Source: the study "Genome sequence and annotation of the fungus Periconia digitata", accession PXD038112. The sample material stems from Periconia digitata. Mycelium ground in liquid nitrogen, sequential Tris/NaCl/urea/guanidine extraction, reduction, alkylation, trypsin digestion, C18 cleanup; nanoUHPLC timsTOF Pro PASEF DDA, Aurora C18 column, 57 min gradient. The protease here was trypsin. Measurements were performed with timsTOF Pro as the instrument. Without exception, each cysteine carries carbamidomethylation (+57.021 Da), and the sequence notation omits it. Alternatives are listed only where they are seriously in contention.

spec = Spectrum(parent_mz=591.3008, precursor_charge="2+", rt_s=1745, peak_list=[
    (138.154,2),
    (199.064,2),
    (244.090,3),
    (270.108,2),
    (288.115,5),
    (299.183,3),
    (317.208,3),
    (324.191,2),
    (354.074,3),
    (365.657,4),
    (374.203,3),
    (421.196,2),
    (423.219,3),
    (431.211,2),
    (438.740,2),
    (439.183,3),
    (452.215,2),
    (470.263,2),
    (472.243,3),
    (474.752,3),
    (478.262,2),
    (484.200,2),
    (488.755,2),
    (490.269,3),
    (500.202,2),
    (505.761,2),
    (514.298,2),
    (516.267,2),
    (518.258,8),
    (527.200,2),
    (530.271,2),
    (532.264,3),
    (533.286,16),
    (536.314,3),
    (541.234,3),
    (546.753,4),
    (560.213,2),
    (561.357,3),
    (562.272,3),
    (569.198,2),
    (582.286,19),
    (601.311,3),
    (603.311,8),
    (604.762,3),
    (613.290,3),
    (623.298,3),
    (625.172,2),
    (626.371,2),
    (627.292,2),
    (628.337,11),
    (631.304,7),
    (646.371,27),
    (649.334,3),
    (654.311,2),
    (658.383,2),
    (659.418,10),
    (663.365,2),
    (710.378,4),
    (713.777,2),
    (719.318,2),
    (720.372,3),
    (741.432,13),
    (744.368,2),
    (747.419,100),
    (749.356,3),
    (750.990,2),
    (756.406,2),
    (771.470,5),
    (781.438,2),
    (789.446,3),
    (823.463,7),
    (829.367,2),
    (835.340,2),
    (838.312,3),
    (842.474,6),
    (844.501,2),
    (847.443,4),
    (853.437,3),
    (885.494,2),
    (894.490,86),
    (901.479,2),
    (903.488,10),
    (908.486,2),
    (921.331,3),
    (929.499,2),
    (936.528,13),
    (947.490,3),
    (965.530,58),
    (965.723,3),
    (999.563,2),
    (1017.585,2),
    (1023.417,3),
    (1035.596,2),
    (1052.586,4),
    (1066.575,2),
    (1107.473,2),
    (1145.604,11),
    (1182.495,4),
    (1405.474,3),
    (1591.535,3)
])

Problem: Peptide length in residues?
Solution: It has 11 residues.

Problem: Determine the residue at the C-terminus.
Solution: K, that is, lysine.

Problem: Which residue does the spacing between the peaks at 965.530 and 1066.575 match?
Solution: The gap equals 101.045 and corresponds to threonine (T), which has a residue mass of 101.048.

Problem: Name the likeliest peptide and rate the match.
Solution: DTAFTLSEVAK
Probability correct: 99%
Alternative assignments: none close

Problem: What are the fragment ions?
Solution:
mz,ion
747.419,y7+
894.490,y8+
965.530,y9+
646.371,y6+
582.286,prec-H2O++
533.286,y5+
631.304,b6-H2O+
288.115,b3+
474.752,y9-NH3++
1066.575,y10+
438.740,y8-H2O++
270.108,b3-H2O+
431.211,int TLSE
516.267,y5-NH3+

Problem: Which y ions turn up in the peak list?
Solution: y5, y6, y7, y8, y9 and y10.

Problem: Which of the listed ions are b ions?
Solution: b3.